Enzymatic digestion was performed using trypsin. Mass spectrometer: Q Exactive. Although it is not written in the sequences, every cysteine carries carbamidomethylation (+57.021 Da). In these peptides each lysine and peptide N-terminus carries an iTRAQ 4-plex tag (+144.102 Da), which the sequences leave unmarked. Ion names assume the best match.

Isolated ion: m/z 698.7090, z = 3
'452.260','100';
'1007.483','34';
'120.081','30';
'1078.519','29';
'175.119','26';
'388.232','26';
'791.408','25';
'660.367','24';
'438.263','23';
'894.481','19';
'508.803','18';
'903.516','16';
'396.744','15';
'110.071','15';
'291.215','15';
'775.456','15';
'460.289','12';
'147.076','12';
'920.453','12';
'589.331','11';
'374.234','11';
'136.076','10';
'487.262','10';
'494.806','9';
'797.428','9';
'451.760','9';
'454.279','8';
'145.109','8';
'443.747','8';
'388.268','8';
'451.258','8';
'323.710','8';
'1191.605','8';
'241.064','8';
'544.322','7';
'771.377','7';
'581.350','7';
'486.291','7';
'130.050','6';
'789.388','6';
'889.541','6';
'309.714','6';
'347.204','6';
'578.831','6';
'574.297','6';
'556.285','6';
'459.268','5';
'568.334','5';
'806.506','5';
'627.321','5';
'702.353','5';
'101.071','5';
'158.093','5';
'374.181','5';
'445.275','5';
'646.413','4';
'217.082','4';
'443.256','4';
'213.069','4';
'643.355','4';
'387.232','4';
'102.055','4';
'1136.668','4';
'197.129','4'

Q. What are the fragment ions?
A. 175.119 [y1] | 347.204 [y3] | 460.289 [y4] | 589.331 [y5] | 660.367 [y6] | 791.408 [y7] | 920.453 [y8] | 1007.483 [y9] | 1078.519 [y10] | 1191.605 [y11] | 646.413 [b3] | 323.710 [b3^2+] | 775.456 [b4] | 388.232 [b4^2+] | 903.516 [b5] | 452.260 [b5^2+] | 508.803 [b6^2+] | 544.322 [b7^2+] | 158.093 [y1-NH3] | 443.747 [b5-NH3^2+] | 578.831 [b8-H2O^2+] | 643.355 [b9-H2O^2+] | 217.082 [int(SE)] | 101.071 [Imm-Q] | 102.055 [Imm-E] | 145.109 [whole tag]

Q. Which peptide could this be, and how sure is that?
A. KTQEQLASEMAELTAR
Confidence: 0.99

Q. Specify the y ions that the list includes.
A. y1, y3, y4, y5, y6, y7, y8, y9, y10 and y11.

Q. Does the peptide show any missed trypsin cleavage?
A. 1, after K1.